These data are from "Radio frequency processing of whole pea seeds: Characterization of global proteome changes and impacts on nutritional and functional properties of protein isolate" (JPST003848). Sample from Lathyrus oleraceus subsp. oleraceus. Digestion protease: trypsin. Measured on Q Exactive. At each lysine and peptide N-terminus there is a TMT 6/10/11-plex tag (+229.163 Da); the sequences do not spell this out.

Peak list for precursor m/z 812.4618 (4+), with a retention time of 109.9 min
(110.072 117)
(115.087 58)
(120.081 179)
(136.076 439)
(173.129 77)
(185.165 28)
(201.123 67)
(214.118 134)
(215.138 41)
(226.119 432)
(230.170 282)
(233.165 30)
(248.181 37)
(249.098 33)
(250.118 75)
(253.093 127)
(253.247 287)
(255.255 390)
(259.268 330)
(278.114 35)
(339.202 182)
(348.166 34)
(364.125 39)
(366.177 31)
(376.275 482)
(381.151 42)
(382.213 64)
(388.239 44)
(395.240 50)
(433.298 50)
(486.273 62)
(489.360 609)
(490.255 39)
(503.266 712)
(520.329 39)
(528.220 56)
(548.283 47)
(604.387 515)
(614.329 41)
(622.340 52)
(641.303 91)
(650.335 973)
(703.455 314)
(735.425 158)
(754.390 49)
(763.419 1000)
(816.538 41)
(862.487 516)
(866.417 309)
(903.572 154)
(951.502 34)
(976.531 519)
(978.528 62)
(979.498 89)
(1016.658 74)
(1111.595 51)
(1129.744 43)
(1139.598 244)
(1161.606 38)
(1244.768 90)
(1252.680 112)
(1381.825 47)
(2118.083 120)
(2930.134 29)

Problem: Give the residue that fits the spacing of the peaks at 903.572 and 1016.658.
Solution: The separation is 113.086, consistent with leucine or isoleucine (L/I) at residue mass 113.084.

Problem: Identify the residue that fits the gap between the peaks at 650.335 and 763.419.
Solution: The separation is 113.084, consistent with leucine or isoleucine (L/I) at residue mass 113.084.

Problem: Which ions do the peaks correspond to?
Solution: 376.28 is y(1)+ +K; 489.36 is y(2)+ +L; 604.39 is y(3)+ +D; 703.46 is y(4)+ +V; 816.54 is y(5)+ +I; 903.57 is y(6)+ +S; 1016.66 is y(7)+ +L; 1129.74 is y(8)+ +L; 1244.77 is y(9)+ +D; 1381.83 is y(10)+ +H; 388.24 is b(2)+ +SA; 503.27 is b(3)+ +D; 650.34 is b(4)+ +F; 763.42 is b(5)+ +I; 862.49 is b(6)+ +V; 976.53 is b(7)+ +N; 1139.60 is b(8)+ +Y; 1252.68 is b(9)+ +L; 2118.08 is b(16)+; 622.34 is a(4)+; 735.43 is a(5)+; 1111.60 is a(8)+; 173.13 is internal LS-CO; 201.12 is internal LS; 214.12 is internal VN; 226.12 is internal PQ; 250.12 is internal NY-CO; 253.09 is internal HD; 278.11 is internal NY; 339.20 is internal LPQ; 366.18 is internal HDL; 381.15 is internal QHD; 486.27 is internal PQIF; 528.22 is internal FQHD; 614.33 is internal PQIFQ; 110.07 is immonium H; 120.08 is immonium F; 136.08 is immonium Y; 230.17 is intact tag

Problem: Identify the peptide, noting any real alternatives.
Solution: SADFIVNYLPQIFQHDLLSIVDLK 99%